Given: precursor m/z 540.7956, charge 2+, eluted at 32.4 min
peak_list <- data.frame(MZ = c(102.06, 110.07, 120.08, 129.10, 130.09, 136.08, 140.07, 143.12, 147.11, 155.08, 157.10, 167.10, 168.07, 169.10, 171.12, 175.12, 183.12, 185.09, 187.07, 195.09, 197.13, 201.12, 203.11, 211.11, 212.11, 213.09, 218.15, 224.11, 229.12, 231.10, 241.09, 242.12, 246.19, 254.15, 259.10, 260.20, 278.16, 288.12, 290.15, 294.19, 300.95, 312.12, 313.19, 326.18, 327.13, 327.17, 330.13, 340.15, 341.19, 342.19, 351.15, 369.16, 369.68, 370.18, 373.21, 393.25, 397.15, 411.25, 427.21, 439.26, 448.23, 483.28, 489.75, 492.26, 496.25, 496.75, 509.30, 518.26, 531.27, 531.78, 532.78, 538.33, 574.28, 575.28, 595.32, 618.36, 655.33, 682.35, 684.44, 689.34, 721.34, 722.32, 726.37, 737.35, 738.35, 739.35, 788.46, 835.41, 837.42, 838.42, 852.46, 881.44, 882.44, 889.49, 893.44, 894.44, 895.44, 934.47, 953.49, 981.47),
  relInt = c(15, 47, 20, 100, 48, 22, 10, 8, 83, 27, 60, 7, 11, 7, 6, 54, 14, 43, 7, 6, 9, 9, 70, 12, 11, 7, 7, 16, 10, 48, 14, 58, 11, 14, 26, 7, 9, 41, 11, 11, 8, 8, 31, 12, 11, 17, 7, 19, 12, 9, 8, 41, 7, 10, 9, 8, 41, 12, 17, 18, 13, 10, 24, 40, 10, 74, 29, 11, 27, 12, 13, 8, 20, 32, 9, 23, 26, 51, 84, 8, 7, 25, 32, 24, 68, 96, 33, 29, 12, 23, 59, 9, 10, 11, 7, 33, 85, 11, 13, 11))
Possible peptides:
* DSGHPVELVK: secure
Modifications: none | Calculated mass: 1079.5611 Da | Precursor error: +14.4 ppm | Matched intensity: 23% | Bond coverage: 6 of 9 | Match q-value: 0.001 | Source protein: Methionine--tRNA ligase (metS, A0A1D2KGM5) | Neutral mass: 1079.577 Da
Matched peaks: 102.06 = imm. E, 110.07 = imm. H, 129.10 = y1-H2O, 130.09 = y1-NH3, 147.11 = y1, 246.19 = y2, 369.16 = a4, 397.15 = b4, 411.25 = y7++, 483.28 = y9++, 684.44 = y6, 722.32 = b7, 835.41 = b8, 934.47 = b9

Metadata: The sample: material: bacterial cells; medium: meat simulation medium; time: exponential growth phase. Enzymatic digestion was performed using trypsin. The fragmentation method was HCD, and the measurements were made on Q Exactive HF-X.